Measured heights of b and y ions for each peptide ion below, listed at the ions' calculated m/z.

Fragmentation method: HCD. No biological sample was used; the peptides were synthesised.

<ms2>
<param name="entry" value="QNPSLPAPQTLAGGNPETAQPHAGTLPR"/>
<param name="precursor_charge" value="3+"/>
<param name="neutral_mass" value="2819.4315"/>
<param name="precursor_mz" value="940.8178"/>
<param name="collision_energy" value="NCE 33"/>
<mz>175.119 243.109 272.166 272.172 340.162 376.214 385.256 424.741 427.194 486.303 524.288 540.278 543.325 614.362 687.860 708.367 751.421 773.392 801.903 837.421 848.474 893.963 933.479 944.487 976.532 1047.569 1057.043 1092.561 1141.088 1148.617 1197.630 1277.660 1289.672 1374.712 1488.755 1545.777 1602.798 1673.835 1887.967</mz>
<rel>12 45 3 20 8 6 4 9 12 4 5 10 21 21 16 3 7 4 5 13 100 4 8 10 24 26 47 4 52 20 6 8 4 77 9 9 34 23 4</rel>
<assignment>"y1" "b2" "y5(2+)" "y2" "b3" "y7(2+)" "y3" "y8(2+)" "b4" "y4" "y10(2+)" "b5" "y5" "y6" "y13(2+)" "b7" "y7" "y15(2+)" "y16(2+)" "y17(2+)" "y8" "y18(2+)" "b9" "y19(2+)" "y9" "y10" "y21(2+)" "y22(2+)" "y23(2+)" "y11" "y24(2+)" "y12" "y26(2+)" "y13" "y14" "y15" "y16" "y17" "y19"</assignment>
</ms2>

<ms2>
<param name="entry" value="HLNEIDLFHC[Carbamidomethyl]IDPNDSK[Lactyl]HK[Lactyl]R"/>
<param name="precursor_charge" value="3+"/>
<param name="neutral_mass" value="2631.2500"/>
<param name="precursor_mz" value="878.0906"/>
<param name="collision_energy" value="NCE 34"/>
<mz>175.119 251.150 375.235 494.236 512.294 560.283 563.286 607.320 712.410 722.347 799.442 835.431 859.901 982.499 1028.512 1125.565 1240.592 1353.676</mz>
<rel>27 41 8 8 7 10 16 7 4 13 27 17 5 23 6 100 23 15</rel>
<assignment>"y1" "b2" "y2" "b4" "y3" "b9(2+)" "y8(2+)" "b5" "y4" "b6" "y5" "b7" "b14(2+)" "b8" "y7" "y8" "y9" "y10"</assignment>
</ms2>

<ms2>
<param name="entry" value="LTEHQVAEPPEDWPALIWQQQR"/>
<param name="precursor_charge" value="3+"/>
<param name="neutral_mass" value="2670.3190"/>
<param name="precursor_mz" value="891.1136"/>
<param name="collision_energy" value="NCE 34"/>
<mz>175.119 215.139 303.178 431.236 481.241 503.254 559.295 570.320 609.299 708.367 745.374 766.854 779.405 815.381 850.899 858.458 882.447 908.447 971.542 1042.579 1139.632 1325.711 1346.622 1532.702</mz>
<rel>33 9 4 13 8 6 28 9 23 27 90 5 20 4 6 46 11 100 30 26 99 5 15 7</rel>
<assignment>"y1" "b2" "y2" "y3" "b4" "b9(2+)" "y4" "y9(2+)" "b5" "b6" "y5" "b13(2+)" "b7" "b14(2+)" "b15(2+)" "y6" "y14(2+)" "b8" "y7" "y8" "y9" "y10" "b12" "b13"</assignment>
</ms2>

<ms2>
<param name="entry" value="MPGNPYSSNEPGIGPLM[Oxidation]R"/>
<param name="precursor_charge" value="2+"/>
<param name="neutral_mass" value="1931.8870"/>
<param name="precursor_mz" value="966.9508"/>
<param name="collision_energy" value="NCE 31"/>
<mz>175.119 229.101 286.122 322.154 400.165 497.218 532.291 589.313 660.281 702.397 747.313 759.418 767.372 824.393 834.345 856.471 901.431 985.514 1077.431 1099.556 1186.589 1273.620 1344.589 1436.684 1533.737 1611.747 1647.780 1704.801</mz>
<rel>86 32 28 8 100 8 22 68 25 12 8 8 1 7 2 75 10 22 15 30 25 40 5 6 36 6 10 6</rel>
<assignment>"y1" "b2" "b3" "y2" "b4" "b5" "y4" "y5" "b6" "y6" "b7" "y7" "y14(2+)" "y15(2+)" "b8" "y8" "y17(2+)" "y9" "b10" "y10" "y11" "y12" "b13" "y13" "y14" "b16" "y15" "y16"</assignment>
</ms2>

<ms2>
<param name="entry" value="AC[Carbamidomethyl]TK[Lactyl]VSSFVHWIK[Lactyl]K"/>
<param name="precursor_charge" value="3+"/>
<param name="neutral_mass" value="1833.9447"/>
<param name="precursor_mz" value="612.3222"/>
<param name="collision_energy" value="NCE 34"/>
<mz>147.113 347.229 392.229 441.763 460.313 515.298 558.814 602.330 646.392 651.864 744.869 751.922 783.451 802.446 806.371 882.520 1029.588 1116.620 1203.652 1302.720</mz>
<rel>40 92 44 10 40 12 19 95 81 71 8 34 100 37 7 32 21 23 98 61</rel>
<assignment>"y1" "y2" "y5(2+)" "y6(2+)" "y3" "y7(2+)" "y8(2+)" "y9(2+)" "y4" "y10(2+)" "b12(2+)" "y11(2+)" "y5" "y12(2+)" "b7" "y6" "y7" "y8" "y9" "y10"</assignment>
</ms2>

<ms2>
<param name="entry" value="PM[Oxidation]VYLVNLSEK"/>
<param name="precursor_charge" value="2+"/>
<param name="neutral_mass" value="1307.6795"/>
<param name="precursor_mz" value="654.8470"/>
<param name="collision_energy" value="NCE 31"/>
<mz>147.113 245.095 276.155 344.164 363.187 476.271 483.269 507.227 590.314 620.311 689.383 719.380 802.467 833.423 946.507 965.530 1033.539 1064.599 1162.581 1211.634</mz>
<rel>28 100 20 45 24 13 1 17 24 13 30 6 18 17 4 62 1 52 2 14</rel>
<assignment>"y1" "b2" "y2" "b3" "y3" "y4" "y8(2+)" "b4" "y5" "b5" "y6" "b6" "y7" "b7" "b8" "y8" "b9" "y9" "b10" "y10"</assignment>
</ms2>

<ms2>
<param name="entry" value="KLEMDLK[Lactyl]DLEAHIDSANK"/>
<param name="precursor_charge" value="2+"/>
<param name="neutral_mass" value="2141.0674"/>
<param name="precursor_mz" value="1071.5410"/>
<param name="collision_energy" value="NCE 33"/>
<mz>147.113 242.186 261.156 332.193 371.229 419.225 502.269 534.252 617.296 647.336 730.380 748.377 784.395 804.919 855.432 862.432 905.948 930.496 950.951 984.474 998.488 1007.494 1045.523 1097.559 1158.608 1212.585 1287.650 1358.687 1412.702 1495.746 1525.786 1608.830 1640.813 1723.857 1771.853 1900.896</mz>
<rel>25 29 73 22 53 100 36 97 59 66 20 27 90 8 73 15 8 33 8 48 22 17 64 64 15 91 28 54 53 27 41 17 30 14 17 9</rel>
<assignment>"y1" "b2" "y2" "y3" "b3" "y4" "b4" "y5" "b5" "y6" "b6" "b12(2+)" "y7" "b13(2+)" "y8" "b14(2+)" "b15(2+)" "b7" "y16(2+)" "y9" "b17(2+)" "y17(2+)" "b8" "y10" "b9" "y11" "b10" "b11" "y12" "b12" "y13" "b13" "y14" "b14" "y15" "y16"</assignment>
</ms2>